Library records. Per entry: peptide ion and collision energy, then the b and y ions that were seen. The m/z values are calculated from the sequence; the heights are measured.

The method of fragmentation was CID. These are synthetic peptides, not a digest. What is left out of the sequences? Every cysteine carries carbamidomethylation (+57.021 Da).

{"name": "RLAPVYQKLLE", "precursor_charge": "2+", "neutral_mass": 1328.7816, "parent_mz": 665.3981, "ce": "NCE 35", "mz_array": [261.145, 270.192, 341.230, 350.711, 374.229, 397.226, 414.740, 438.282, 478.787, 495.287, 502.324, 530.805, 535.329, 537.351, 587.348, 591.872, 630.382, 700.414, 793.445, 828.473, 892.514, 956.568, 989.567, 1060.604, 1069.652, 1182.736], "intensity_array": [4, 4, 20, 2, 2, 1, 2, 4, 7, 4, 12, 2, 100, 42, 5, 80, 13, 35, 16, 77, 2, 42, 6, 2, 11, 1], "ion": ["y2", "b2", "b3", "b6++", "y3", "y6++", "b7++", "b4", "b8++", "y8++", "y4", "y9++", "b9++", "b5", "y10++", "b10++", "y5", "b6", "y6", "b7", "y7", "b8", "y8", "y9", "b9", "b10"]}

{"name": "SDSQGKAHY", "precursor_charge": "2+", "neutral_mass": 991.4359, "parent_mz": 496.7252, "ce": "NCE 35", "mz_array": [182.081, 203.066, 290.098, 319.140, 352.180, 390.177, 395.696, 406.188, 418.157, 453.209, 475.178, 518.272, 575.294, 603.273, 703.352, 790.384, 811.369], "intensity_array": [3, 5, 6, 2, 3, 8, 100, 60, 16, 10, 7, 1, 23, 3, 3, 5, 6], "ion": ["y1", "b2", "b3", "y2", "y6++", "y3", "y7++", "b8++", "b4", "y8++", "b5", "y4", "y5", "b6", "y6", "y7", "b8"]}

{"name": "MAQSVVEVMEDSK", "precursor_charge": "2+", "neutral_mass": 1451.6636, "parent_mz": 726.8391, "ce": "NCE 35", "mz_array": [234.145, 331.143, 349.172, 418.175, 419.187, 478.214, 517.244, 518.255, 609.255, 616.312, 625.800, 661.319, 708.323, 745.355, 837.366, 844.423, 936.434, 975.464, 1035.503, 1104.506, 1122.535, 1219.533, 1250.593, 1306.565], "intensity_array": [2, 5, 4, 3, 21, 16, 18, 5, 23, 15, 13, 4, 21, 4, 27, 9, 100, 9, 12, 6, 20, 3, 2, 3], "ion": ["y2", "b3", "y3", "b4", "y7++", "y4", "b5", "y9++", "y5", "b6", "y11++", "y12++", "y6", "b7", "y7", "b8", "y8", "b9", "y9", "b10", "y10", "b11", "y11", "b12"]}

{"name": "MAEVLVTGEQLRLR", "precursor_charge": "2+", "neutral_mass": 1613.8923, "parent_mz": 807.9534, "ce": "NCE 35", "mz_array": [288.203, 332.127, 431.196, 436.259, 444.304, 486.783, 536.317, 544.280, 557.388, 592.859, 642.393, 643.348, 664.356, 685.447, 706.915, 720.898, 742.433, 744.396, 814.489, 871.511, 930.460, 972.559, 1058.519, 1071.627, 1171.603, 1184.711, 1283.779, 1327.704, 1412.822, 1440.788], "intensity_array": [7, 18, 17, 2, 6, 9, 9, 15, 4, 13, 100, 9, 2, 28, 22, 5, 16, 11, 1, 17, 9, 29, 2, 17, 1, 10, 4, 16, 9, 27], "ion": ["y2", "b3", "b4", "y7++", "y3", "y8++", "y9++", "b5", "y4", "y10++", "y11++", "b6", "b12++", "y5", "y12++", "b13++", "y13++", "b7", "y6", "y7", "b9", "y8", "b10", "y9", "b11", "y10", "y11", "b12", "y12", "b13"]}

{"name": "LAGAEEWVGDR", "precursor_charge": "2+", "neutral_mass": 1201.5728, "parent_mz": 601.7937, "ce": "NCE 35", "mz_array": [175.119, 185.128, 242.150, 290.146, 313.187, 347.167, 381.182, 442.230, 445.704, 446.236, 509.733, 545.252, 571.272, 632.315, 757.352, 761.358, 856.420, 890.400, 913.441, 961.437, 1018.459, 1028.468, 1089.496], "intensity_array": [13, 13, 13, 10, 14, 87, 1, 20, 3, 59, 27, 34, 32, 79, 24, 73, 50, 76, 8, 14, 100, 30, 8], "ion": ["y1", "b2", "b3", "y2", "b4", "y3", "y6++", "b5", "y7++", "y4", "y9++", "y10++", "b6", "y5", "b7", "y6", "b8", "y7", "b9", "y8", "y9", "b10", "y10"]}

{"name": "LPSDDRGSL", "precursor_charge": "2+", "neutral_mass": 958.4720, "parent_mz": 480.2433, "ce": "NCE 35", "mz_array": [211.144, 375.175, 413.203, 414.696, 423.701, 432.257, 547.283, 662.310, 749.342, 828.385, 846.395], "intensity_array": [6, 2, 2, 8, 100, 2, 4, 4, 22, 1, 8], "ion": ["b2", "y7++", "b4", "b8++", "y8++", "y4", "y5", "y6", "y7", "b8", "y8"]}

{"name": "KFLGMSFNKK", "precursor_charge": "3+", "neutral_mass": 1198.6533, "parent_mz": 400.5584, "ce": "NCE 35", "mz_array": [147.113, 268.663, 275.208, 276.171, 312.179, 377.699, 389.255, 406.210, 446.276, 462.752, 463.234, 527.281, 536.319, 577.317, 623.351, 664.349, 811.413], "intensity_array": [3, 7, 2, 1, 22, 3, 66, 6, 10, 25, 13, 14, 100, 7, 17, 2, 6], "ion": ["y1", "y4++", "y2", "b2", "y5++", "y6++", "b3", "y7++", "b4", "y8++", "b8++", "b9++", "y4", "b5", "y5", "b6", "y7"]}

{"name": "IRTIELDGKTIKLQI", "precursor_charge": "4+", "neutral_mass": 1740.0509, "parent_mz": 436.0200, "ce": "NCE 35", "mz_array": [132.102, 186.124, 242.666, 270.192, 300.867, 307.187, 339.210, 342.870, 358.239, 363.729, 371.240, 373.245, 376.552, 376.904, 414.247, 419.919, 421.243, 422.287, 450.797, 484.324, 491.296, 494.640, 501.340, 508.311, 513.801, 537.326, 543.330, 564.853, 613.367, 614.424, 620.867, 629.374, 685.916, 715.471, 726.451, 741.456], "intensity_array": [4, 4, 10, 7, 1, 49, 1, 15, 6, 19, 26, 1, 1, 33, 10, 16, 14, 6, 29, 29, 3, 2, 9, 61, 5, 62, 18, 100, 36, 17, 37, 68, 5, 3, 2, 4], "ion": ["y1", "b3++", "b4++", "b2", "y8+++", "b5++", "y9+++", "b9+++", "y6++", "b6++", "b3", "y3", "b10+++", "y10+++", "b11+++", "y11+++", "b7++", "y7++", "y8++", "b4", "y13+++", "b13+++", "y4", "y9++", "b9++", "b14+++", "y14+++", "y10++", "b5", "y5", "b11++", "y11++", "y12++", "y6", "b6", "b13++"]}